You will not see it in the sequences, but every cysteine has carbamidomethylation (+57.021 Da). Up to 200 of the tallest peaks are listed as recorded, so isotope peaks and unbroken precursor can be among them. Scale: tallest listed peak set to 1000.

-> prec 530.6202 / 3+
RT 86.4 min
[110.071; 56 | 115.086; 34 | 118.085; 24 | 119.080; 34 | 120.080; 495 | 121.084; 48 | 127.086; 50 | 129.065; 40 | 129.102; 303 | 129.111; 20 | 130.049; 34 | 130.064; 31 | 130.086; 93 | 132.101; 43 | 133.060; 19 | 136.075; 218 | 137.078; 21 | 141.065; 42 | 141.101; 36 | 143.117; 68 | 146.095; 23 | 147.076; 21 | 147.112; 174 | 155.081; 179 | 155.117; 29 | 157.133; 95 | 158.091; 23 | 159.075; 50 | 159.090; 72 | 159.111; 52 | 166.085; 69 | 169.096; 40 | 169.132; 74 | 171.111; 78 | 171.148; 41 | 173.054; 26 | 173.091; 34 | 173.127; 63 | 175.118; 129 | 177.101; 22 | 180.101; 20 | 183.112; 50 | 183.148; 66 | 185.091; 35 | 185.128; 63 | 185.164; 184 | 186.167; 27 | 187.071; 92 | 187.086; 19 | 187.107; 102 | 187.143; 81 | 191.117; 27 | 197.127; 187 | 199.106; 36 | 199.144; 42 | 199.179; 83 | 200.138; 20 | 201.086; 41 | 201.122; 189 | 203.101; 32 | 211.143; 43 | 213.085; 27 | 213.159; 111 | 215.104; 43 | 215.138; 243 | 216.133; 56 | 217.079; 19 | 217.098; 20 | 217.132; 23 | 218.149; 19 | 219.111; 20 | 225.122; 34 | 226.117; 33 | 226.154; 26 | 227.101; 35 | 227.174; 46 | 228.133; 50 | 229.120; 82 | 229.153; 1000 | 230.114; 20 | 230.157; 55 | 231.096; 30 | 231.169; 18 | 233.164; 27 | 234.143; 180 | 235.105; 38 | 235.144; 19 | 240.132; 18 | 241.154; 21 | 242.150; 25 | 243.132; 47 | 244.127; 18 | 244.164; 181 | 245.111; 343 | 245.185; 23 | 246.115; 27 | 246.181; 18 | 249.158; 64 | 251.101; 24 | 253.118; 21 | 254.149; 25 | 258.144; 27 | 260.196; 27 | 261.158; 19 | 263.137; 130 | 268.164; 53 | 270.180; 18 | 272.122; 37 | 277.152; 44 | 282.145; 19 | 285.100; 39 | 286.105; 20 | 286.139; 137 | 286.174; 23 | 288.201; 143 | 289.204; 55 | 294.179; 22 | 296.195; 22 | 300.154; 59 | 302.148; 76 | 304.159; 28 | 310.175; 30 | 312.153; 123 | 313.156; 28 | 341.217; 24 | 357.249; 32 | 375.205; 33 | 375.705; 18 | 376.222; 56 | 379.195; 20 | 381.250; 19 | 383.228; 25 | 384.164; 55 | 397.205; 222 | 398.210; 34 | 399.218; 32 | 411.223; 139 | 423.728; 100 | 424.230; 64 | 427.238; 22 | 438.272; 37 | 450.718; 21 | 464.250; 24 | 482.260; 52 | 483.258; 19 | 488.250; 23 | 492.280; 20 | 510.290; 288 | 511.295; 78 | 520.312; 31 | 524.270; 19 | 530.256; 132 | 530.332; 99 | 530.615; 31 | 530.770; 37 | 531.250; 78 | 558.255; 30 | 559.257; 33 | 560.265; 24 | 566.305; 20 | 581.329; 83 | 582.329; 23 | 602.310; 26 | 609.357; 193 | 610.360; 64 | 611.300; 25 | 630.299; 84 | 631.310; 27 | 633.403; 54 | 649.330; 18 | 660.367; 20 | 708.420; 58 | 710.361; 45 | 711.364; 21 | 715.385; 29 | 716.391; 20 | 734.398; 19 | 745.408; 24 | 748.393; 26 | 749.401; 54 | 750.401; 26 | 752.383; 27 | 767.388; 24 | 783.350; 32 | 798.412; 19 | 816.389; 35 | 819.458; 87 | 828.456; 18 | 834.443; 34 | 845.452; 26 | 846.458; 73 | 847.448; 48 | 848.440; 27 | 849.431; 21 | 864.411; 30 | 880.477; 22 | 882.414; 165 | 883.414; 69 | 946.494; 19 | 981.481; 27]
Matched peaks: [(147.112, "y1 +K"), (234.143, "y2 +S"), (397.205, "y3 +Y"), (199.106, "y3++"), (609.357, "y5 +VI"), (708.420, "y6 +V"), (880.477, "y8 +GD"), (197.127, "b2 +VP"), (296.195, "b3 +V"), (411.223, "b4 +D"), (510.290, "b5 +V"), (581.329, "b6 +A"), (710.361, "b7 +E"), (767.388, "b8 +G"), (882.414, "b9 +D"), (981.481, "b10 +V"), (129.102, "y1-H2O"), (130.086, "y1-NH3"), (216.133, "y2-H2O"), (379.195, "y3-H2O"), (492.280, "b5-H2O"), (864.411, "b9-H2O"), (169.132, "a2"), (383.228, "a4"), (530.615, "precursor+++"), (272.122, "internal GDV"), (282.145, "internal VAE-H2O"), (286.139, "internal DVA"), (300.154, "internal VAE"), (312.153, "internal PVD"), (376.222, "internal VIY"), (482.260, "internal PVDVA"), (611.300, "internal PVDVAE"), (136.075, "Y immonium"), (137.078, "Y immonium isotope"), (235.144, "y2 isotope"), (313.156, "internal PVD isotope"), (398.210, "y3 isotope"), (511.295, "b5 isotope"), (582.329, "b6 isotope"), (610.360, "y5 isotope"), (711.364, "b7 isotope"), (883.414, "b9 isotope")]
Sequence: VPVDVAEGDVVIYSK
How sure: 0.99
Next best: none in contention
Molecular formula: C72H116N16O24; Calculated monoisotopic mass: 1588.8348 Da; Precursor mass error: +2.5 ppm; Explained intensity: 29%; Cleavages seen: 12 of 14; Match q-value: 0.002; Order not shown by the fragments: V1-P2, V11-I12

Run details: Proteolytic enzyme: trypsin. The instrument in this experiment was Q Exactive Plus; ions were fragmented by HCD.